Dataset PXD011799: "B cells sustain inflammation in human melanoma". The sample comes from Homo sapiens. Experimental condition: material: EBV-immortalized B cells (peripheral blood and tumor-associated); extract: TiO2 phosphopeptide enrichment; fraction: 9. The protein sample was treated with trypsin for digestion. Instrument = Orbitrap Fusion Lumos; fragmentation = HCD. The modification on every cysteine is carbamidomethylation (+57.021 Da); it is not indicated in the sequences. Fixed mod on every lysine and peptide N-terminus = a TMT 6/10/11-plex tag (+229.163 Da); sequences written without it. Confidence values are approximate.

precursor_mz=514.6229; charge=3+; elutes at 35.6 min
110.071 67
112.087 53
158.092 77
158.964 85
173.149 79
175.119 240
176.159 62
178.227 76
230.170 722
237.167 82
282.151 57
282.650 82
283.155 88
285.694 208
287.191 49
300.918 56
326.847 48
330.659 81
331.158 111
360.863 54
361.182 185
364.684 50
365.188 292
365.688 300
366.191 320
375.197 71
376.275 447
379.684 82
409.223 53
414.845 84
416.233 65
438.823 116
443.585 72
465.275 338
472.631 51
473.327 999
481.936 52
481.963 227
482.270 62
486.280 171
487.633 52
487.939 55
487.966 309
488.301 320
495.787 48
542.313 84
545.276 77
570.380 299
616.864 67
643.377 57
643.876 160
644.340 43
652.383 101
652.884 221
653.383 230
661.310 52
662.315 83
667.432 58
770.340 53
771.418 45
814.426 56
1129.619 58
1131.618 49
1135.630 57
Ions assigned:
y1 +K: 376.275
y2 +P: 473.327
y2^2: 237.167
b1 +G: 287.191
b2 +E: 416.233
b3 +E: 545.276
b5-H3PO4^2: 486.280
precursor-H3PO4^3: 481.963
intact tag: 230.170
Peptide matches: {"GEEKS(ph)PK": "65%", "GEES(ph)KPK": "30%"}
Measured neutral mass: 1540.847 Da